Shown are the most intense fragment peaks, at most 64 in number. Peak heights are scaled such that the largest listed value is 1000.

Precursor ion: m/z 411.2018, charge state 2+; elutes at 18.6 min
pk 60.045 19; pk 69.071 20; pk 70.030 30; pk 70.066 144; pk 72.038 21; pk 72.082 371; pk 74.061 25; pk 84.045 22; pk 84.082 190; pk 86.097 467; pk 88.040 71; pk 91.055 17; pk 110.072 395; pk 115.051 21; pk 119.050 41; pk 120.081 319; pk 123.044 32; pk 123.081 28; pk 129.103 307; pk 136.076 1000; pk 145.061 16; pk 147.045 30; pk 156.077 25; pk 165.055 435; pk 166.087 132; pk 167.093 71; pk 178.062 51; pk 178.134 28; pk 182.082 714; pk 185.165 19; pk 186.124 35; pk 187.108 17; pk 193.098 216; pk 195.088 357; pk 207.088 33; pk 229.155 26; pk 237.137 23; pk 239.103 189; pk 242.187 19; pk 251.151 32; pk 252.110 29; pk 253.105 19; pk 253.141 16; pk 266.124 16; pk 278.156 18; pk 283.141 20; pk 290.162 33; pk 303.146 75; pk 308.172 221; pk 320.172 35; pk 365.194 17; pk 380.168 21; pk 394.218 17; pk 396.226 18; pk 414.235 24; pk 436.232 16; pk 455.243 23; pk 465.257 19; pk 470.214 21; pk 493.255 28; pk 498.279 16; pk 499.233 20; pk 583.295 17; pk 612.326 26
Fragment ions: 86.097: immonium L/I; 110.072: immonium H; 115.051: GG internal; 120.081: immonium F; 136.076: immonium Y; 167.093: a(2); 182.082: y(1); 195.088: b(2); 239.103: y(2); 251.151: HL internal; 290.162: b(3)-H2O; 308.172: b(3); 455.243: b(4); 583.295: b(6)
Interpretation: GHLFAGGY (0.98)
Molecular formula: C39H52N10O10; Monoisotopic mass: 820.3868 Da; Precursor error: +2.7 ppm; Share of listed intensity explained: 57%; Bond coverage: 5 of 7; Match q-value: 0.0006; Protein's organism: Nitrospira moscoviensis; Measured neutral mass: 820.389 Da

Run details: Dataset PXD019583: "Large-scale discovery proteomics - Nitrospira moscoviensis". Biological source: Nitrospira moscoviensis. Experimental condition: strain: M-1; genome: NZ_CP011801.1; material: cells; medium: NOB mineral salts medium with nitrite; setting: membrane bioreactor, steady state; extract: membrane protein fraction (DDM solubilised). Digestion enzyme: chymotrypsin. What were the spectra measured on? Q Exactive.